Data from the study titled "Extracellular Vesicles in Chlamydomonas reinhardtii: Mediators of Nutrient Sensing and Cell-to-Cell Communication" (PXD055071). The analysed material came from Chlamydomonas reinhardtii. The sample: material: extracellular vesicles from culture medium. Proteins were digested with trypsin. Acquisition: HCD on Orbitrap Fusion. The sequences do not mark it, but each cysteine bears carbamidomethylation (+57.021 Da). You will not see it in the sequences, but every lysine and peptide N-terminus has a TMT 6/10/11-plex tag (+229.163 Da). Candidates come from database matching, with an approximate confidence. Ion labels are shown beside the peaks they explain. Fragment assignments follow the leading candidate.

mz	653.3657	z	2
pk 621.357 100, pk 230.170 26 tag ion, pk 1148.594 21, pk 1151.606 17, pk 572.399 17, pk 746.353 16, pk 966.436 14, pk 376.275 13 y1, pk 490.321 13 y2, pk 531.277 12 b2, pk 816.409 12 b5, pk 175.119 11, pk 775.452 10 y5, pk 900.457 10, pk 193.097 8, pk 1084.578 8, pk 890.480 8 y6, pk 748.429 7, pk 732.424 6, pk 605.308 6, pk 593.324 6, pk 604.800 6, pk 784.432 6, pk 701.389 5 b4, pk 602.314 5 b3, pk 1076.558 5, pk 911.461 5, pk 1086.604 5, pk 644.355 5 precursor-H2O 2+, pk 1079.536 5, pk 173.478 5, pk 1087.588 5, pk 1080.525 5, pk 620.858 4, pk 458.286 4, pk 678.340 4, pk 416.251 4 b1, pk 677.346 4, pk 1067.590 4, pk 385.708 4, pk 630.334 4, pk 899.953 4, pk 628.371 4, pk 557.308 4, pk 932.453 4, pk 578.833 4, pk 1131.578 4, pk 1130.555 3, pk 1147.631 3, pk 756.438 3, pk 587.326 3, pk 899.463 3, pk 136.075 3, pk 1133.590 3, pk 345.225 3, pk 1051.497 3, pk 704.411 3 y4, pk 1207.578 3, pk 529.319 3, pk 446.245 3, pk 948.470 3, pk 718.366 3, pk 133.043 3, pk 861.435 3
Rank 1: WDAVDNK (99%)
Mods: only the fixed ones; Calculated mass: 1304.7130 Da; Error: +2.9 ppm; Explained intensity: 23%; Species: Chlamydomonas reinhardtii; Residues the ladder does not order: none